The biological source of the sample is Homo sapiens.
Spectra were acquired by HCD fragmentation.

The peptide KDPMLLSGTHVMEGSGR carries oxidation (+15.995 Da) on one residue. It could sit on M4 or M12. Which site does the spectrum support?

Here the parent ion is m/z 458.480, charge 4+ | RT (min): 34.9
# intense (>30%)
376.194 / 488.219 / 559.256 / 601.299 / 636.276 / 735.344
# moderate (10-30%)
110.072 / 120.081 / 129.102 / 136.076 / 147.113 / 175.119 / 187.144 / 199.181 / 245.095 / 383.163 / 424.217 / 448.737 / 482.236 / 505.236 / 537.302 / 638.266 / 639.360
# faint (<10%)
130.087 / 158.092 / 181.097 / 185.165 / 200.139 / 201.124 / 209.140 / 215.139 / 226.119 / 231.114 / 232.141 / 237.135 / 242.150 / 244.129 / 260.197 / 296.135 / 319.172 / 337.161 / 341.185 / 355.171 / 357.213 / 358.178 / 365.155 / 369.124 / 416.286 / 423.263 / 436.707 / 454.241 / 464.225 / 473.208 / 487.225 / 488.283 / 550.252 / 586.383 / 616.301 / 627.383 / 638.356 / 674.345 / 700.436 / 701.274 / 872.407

The modification lies on M4, hence KDPM[+15.9949]LLSGTHVMEGSGR. ion(s): y11²⁺ at 559.256, b5 at 601.299 and y6 at 636.276 | fits: M4 | does not fit: M12.

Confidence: 0.90
Annotation: y1 = 175.119 | y2 = 232.141 | y3 = 319.172 | y4 = 376.194 | y5 = 505.236 | y6 = 636.276 | y7 = 735.344 | y8 = 872.407 | y8²⁺ = 436.707 | y9²⁺ = 487.225 | y11²⁺ = 559.256 | b2 = 244.129 | b3 = 341.185 | b4 = 488.219 | b5 = 601.299 | y1-NH3 = 158.092 | y11-H2O²⁺ = 550.252 | b2-H2O = 226.119 | b4-CH4SO = 424.217 | b5-CH4SO = 537.302 | internal LS = 201.124 | internal HV-CO = 209.140 | internal VM = 231.114 | internal HV = 237.135 | internal PM[+15.9949] = 245.095 | internal GTH = 296.135 | internal PM[+15.9949]L = 358.178 | internal DPM[+15.9949]L = 473.208 | imm. H = 110.072